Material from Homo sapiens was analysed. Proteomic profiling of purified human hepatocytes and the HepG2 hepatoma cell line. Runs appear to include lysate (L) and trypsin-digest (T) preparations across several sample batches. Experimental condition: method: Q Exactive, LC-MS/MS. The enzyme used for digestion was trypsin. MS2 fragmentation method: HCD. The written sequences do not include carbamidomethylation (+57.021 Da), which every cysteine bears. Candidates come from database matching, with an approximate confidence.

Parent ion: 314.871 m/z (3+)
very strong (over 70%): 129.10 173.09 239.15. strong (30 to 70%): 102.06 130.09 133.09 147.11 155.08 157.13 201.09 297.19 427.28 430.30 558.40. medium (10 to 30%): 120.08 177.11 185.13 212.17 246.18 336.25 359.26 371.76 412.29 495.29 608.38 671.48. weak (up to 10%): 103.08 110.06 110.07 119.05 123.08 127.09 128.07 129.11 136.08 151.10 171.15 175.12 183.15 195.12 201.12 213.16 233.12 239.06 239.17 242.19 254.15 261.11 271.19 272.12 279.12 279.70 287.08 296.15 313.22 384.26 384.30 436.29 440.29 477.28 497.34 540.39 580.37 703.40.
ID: AEAIKALVK [99%]
Modified residues: none
Molecular formula: C43H79N11O12
Bonds covered: 8 of 8
Order not shown by the fragments: none
Labelled peaks:
  147.11 y1
  246.18 y2
  359.26 y3
  430.30 y4
  558.40 y5
  279.70 y5^2+
  671.48 y6
  336.25 y6^2+
  371.76 y7^2+
  436.29 y8^2+
  201.09 b2
  272.12 b3
  129.10 y1-H2O
  130.09 y1-NH3
  412.29 y4-H2O
  271.19 y5-NH3^2+
  427.28 y8-H2O^2+
  495.29 b5-H2O
  173.09 a2
  157.13 int AI-CO
  185.13 int AI
  213.16 int LV
  242.19 int IK
  313.22 int AIK
  384.26 int AIKA
  102.06 immonium E